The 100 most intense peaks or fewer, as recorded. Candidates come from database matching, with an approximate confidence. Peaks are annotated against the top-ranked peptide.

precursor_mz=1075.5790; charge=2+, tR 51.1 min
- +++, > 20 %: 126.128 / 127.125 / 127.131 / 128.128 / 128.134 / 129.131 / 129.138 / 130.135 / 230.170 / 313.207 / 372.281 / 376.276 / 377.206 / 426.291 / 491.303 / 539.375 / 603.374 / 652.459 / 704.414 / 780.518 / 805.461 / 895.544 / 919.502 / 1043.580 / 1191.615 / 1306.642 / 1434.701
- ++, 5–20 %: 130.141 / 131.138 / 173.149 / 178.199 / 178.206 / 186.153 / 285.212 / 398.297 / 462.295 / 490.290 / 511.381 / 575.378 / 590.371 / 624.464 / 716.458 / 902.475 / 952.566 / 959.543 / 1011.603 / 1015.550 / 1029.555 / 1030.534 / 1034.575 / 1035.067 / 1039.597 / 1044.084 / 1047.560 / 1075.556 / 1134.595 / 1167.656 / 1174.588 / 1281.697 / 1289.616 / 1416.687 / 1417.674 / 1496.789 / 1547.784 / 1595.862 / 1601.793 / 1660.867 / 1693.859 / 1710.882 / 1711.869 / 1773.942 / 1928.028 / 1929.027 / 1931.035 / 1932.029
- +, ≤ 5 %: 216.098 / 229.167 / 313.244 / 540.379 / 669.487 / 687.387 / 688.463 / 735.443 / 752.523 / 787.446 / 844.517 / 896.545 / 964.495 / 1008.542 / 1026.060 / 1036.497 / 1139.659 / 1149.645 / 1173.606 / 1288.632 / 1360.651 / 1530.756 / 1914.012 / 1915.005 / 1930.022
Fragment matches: y1 at 376.276, y2 at 491.303, y3 at 590.371, y4 at 704.414, y5 at 805.461, y6 at 919.502, y7 at 1047.560, y8 at 1134.595, y9 at 1191.615, y10 at 1306.642, y11 at 1434.701, y12 at 1547.784, y13 at 1660.867, y14 at 1773.942, b1 at 377.206, b2 at 490.290, b3 at 603.374, b4 at 716.458, b5 at 844.517, b6 at 959.543, y4-NH3 at 687.387, y5-H2O at 787.446, y6-NH3 at 902.475, y7-H2O at 1029.555, y7-NH3 at 1030.534, y9-H2O at 1173.606, y9-NH3 at 1174.588, y10-H2O at 1288.632, y10-NH3 at 1289.616, y11-H2O at 1416.687, y11-NH3 at 1417.674, y12-NH3 at 1530.756, b2-CH4SO at 426.291, b3-CH4SO at 539.375, b4-CH4SO at 652.459, b5-CH4SO at 780.518, b6-CH4SO at 895.544, b7-CH4SO at 952.566, b8-CH4SO at 1039.597, b9-CH4SO at 1167.656, b10-CH4SO at 1281.697, b12-CH4SO at 1496.789, b13-CH4SO at 1595.862, b14-CH4SO at 1710.882, a2 at 462.295, a3 at 575.378, a4 at 688.463, p-CH4SO²⁺ at 1043.580, cleaved tag at 230.170, reporter ion at 126.128, reporter ion at 127.125, reporter ion at 127.131, reporter ion at 128.128, reporter ion at 128.134, reporter ion at 129.131, reporter ion at 129.138, reporter ion at 130.135, reporter ion at 130.141, reporter ion at 131.138, b3-CH4SO+i at 540.379, b6-CH4SO+i at 896.545, p-CH4SO²⁺+i at 1044.084
Sequence: [+229.1629]-M[+15.9949]ILIQDGSQNTNVDK[+229.1629] (confidence 99%)
Mods: a TMT 6/10/11-plex tag on the N-terminus, oxidation on M1 and a TMT 6/10/11-plex tag on K15
Theoretical neutral mass: 2149.1455 Da
Error: -0.9 ppm
Intensity explained: 82%
Bonds covered: 14 of 14
Protein: Far upstream element-binding protein 2 (Khsrp, Q3U0V1)
Residues: 268-282
Protein's organism: Mus musculus
Precursor neutral mass: 2149.143 Da
Residues whose order the peaks leave open: none

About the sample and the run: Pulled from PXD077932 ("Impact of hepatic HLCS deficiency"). The sample is from Mus musculus. The sample: run type: fraction series; material: liver; genotype: Hlcs floxed; time: 24 h fasted; tmt mix: eGFP-injected control and iCre-injected Hlcs liver knockout; fraction: 3. Protein cleavage by trypsin. Run on Orbitrap Fusion Lumos, fragmented with HCD.